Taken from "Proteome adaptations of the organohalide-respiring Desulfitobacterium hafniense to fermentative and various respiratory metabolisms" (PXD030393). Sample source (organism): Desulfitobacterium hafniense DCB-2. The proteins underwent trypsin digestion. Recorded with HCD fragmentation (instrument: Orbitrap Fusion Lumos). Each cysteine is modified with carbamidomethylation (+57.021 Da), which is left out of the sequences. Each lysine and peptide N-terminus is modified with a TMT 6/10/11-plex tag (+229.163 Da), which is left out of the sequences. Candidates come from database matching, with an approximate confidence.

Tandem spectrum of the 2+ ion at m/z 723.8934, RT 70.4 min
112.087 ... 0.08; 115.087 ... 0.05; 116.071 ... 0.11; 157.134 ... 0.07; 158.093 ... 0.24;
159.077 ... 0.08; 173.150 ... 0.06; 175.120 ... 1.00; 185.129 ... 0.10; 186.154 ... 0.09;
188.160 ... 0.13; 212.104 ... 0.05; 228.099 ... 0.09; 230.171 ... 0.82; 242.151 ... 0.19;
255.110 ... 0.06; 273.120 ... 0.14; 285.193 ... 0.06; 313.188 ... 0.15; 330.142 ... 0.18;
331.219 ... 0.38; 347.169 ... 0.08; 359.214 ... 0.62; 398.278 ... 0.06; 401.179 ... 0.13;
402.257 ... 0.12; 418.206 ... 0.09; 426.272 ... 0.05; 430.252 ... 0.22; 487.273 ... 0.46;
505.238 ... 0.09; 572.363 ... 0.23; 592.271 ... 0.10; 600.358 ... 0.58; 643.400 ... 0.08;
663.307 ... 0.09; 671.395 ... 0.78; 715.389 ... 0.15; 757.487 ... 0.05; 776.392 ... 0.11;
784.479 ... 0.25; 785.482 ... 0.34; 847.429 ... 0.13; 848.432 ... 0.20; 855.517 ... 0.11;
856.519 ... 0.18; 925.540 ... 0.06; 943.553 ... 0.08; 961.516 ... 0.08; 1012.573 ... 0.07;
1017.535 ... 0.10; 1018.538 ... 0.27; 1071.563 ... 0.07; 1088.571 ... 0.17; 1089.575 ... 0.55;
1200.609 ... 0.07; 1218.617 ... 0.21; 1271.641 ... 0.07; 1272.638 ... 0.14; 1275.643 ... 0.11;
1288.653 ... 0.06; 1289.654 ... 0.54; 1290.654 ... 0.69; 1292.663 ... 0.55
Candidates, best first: {"EAGLALASSAGDR": 0.99}
Mods: only the fixed ones; Formula: C57[13C]4H104N17[15N]O22; Monoisotopic mass: 1445.7677 Da; Mass error: +3.1 ppm; Share of listed intensity explained: 60%; From protein: Citrate transporter (Dhaf_1314, B8G252); Neutral mass: 1445.772 Da
Fragment assignments: {"112.087": "immonium R-NH3", "157.134": "int(LA-CO)", "158.093": "y1-NH3", "159.077": "int(AS)", "175.120": "y1", "185.129": "int(LA)", "230.171": "intact tag", "242.151": "int(AGL)", "273.120": "y2-NH3", "313.188": "int(AGLA)", "330.142": "y3-NH3", "331.219": "a1", "347.169": "y3", "359.214": "b1", "401.179": "y4-NH3", "402.257": "a2", "418.206": "y4", "430.252": "b2", "487.273": "b3", "505.238": "y5", "572.363": "a4", "592.271": "y6", "600.358": "b4", "643.400": "a5", "663.307": "y7", "671.395": "b5", "776.392": "y8", "784.479": "b6", "847.429": "y9", "855.517": "b7", "1017.535": "y11", "1088.571": "y12"}